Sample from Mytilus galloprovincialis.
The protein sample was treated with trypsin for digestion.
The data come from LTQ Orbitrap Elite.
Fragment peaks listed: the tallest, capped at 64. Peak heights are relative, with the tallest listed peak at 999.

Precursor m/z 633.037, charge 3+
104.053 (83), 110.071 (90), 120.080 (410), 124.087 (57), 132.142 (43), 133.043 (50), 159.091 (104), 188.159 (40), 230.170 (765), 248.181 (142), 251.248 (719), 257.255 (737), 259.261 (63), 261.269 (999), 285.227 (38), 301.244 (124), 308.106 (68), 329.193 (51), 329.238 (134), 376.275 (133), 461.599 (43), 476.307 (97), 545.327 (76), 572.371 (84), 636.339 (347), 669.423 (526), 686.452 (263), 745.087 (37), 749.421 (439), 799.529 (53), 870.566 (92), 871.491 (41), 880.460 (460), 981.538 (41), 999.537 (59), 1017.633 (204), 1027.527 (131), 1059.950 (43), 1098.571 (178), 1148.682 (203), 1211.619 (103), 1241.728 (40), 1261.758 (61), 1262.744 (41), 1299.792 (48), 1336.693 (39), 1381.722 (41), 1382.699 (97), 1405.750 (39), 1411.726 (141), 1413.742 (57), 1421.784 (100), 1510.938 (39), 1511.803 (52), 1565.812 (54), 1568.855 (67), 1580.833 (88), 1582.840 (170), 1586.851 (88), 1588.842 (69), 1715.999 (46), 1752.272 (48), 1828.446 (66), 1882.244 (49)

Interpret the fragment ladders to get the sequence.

Since the precursor at m/z 633.037 has charge 3+, its neutral mass is 1896.089 Da.

y ladder (C-terminus first), start = water + proton (19.018):
y1 376.275: +357.257 = K(+229.16)
y? 686.452: +310.177 = residues not identified by this step
y? 799.529: +113.077 = L/I
y? 870.566: +71.037 = A
y? 1017.633: +147.067 = F
y? 1148.682: +131.049 = M
y? 1261.758: +113.076 = L/I
y? 1421.784: +160.026 = C(+57.02)
y? 1568.855: +147.071 = F
MH+ exceeds the last y ion by 328.24, corresponding to V with the terminal +229.16

Take a proton (1.007) as the start and read the b series from the N-terminus:
b1 329.238: +328.231 = V with the terminal +229.16
b2 476.307: +147.069 = F
b3 636.339: +160.032 = C(+57.02)
b4 749.421: +113.082 = L/I
b5 880.460: +131.039 = M
b6 1027.527: +147.067 = F
b7 1098.571: +71.044 = A

From these steps alone: [+229.1629]-VFC[+57.0215]LMFAL<gap 310.177>K[+229.1629]. Mass does not tell L from I, so L stands for either.

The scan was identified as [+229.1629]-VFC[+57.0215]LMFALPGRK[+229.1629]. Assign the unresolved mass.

310.177 Da is PGR, whose residues add up to 310.175.
The whole peptide comes to 1896.088 Da, against 1896.089 measured.

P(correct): 0.99
Peak labels: 230.170 tag ion, 669.423 y_4-NH3+, 880.460 b_5+, 749.421 b_4+, 120.080 Imm-F, 636.339 b_3+, 686.452 y_4+, 1017.633 y_7+, 1148.682 y_8+, 1098.571 b_7+, 329.238 b_1+, 376.275 y_1+, 1027.527 b_6+, 301.244 a_1+, 1421.784 y_10+, 476.307 b_2+, 870.566 y_6+, 572.371 y_3-NH3+, 104.053 Imm-M, 308.106 int(FC[+57.0215]), 1568.855 y_11+, 1261.758 y_9+, 999.537 a_6+, 799.529 y_5+, 133.043 Imm-C(cam)